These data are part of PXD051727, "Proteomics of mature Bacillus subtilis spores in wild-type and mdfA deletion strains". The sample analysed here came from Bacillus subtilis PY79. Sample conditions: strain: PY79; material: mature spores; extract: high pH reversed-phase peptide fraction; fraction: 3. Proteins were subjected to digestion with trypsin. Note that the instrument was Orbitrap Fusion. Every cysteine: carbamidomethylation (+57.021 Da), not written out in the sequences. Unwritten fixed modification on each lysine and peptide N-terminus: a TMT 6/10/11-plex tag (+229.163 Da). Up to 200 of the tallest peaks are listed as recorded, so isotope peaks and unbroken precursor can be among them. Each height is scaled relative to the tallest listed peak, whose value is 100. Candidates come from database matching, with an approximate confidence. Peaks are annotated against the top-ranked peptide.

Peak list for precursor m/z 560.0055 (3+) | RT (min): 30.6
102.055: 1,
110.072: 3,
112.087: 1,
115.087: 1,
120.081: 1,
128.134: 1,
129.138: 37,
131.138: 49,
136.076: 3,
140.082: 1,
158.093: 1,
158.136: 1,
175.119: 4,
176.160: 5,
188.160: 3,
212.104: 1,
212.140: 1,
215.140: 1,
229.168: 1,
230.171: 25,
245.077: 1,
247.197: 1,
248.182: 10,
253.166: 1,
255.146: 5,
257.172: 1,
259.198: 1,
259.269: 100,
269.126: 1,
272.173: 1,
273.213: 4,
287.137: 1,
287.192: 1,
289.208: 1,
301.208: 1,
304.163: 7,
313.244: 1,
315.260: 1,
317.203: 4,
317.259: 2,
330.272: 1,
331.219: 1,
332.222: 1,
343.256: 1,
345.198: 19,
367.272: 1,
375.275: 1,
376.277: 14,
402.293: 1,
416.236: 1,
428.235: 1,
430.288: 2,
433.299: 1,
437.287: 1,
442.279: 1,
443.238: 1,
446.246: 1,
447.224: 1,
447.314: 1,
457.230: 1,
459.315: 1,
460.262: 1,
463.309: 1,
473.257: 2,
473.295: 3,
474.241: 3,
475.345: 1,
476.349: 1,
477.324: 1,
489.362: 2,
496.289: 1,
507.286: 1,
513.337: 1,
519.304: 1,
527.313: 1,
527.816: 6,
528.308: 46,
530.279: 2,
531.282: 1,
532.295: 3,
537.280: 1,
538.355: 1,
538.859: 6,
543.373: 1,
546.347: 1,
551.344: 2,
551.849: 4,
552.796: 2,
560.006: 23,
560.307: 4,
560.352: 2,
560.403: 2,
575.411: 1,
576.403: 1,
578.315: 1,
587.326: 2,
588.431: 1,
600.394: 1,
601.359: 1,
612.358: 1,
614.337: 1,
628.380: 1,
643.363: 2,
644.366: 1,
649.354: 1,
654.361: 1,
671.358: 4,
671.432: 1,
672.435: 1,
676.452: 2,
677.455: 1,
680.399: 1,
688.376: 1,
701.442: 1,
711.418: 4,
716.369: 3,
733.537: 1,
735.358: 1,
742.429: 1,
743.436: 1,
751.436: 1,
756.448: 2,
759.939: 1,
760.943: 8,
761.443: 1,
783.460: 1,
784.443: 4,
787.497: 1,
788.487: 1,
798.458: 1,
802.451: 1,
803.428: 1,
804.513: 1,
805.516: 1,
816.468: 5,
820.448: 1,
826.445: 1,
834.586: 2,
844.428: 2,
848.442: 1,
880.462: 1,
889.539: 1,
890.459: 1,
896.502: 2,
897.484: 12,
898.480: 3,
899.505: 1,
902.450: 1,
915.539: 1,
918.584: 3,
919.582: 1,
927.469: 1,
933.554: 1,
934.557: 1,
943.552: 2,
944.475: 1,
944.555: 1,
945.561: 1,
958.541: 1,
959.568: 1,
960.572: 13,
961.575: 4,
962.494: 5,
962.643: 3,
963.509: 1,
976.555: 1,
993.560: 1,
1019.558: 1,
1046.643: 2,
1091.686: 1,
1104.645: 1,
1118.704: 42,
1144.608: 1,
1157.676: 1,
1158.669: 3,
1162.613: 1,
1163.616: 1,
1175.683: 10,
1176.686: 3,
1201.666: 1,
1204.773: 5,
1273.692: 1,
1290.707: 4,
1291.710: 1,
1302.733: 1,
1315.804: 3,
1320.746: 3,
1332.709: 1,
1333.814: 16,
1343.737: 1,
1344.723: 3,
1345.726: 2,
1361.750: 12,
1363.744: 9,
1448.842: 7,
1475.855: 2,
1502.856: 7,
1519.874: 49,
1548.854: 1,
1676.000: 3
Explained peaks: 376.28 y1, 733.54 y2, 367.27 y2 2+, 834.59 y3, 962.64 y4, 1091.69 y5, 546.35 y5 2+, 1204.77 y6, 1333.81 y7, 345.20 b1, 474.24 b2, 587.33 b3, 716.37 b4, 844.43 b5, 1302.73 b7, 1315.80 y7-H2O, 927.47 b6-H2O, 643.36 b7-NH3 2+, 317.20 a1, 446.25 a2, 688.38 a4, 560.01 precursor 3+, 102.06 immonium E, 230.17 intact tag, 128.13 reporter, 129.14 reporter, 131.14 reporter
Rank 1: N[Deamidated]ELEQTKK - 80%
Measured neutral mass: 1676.995 Da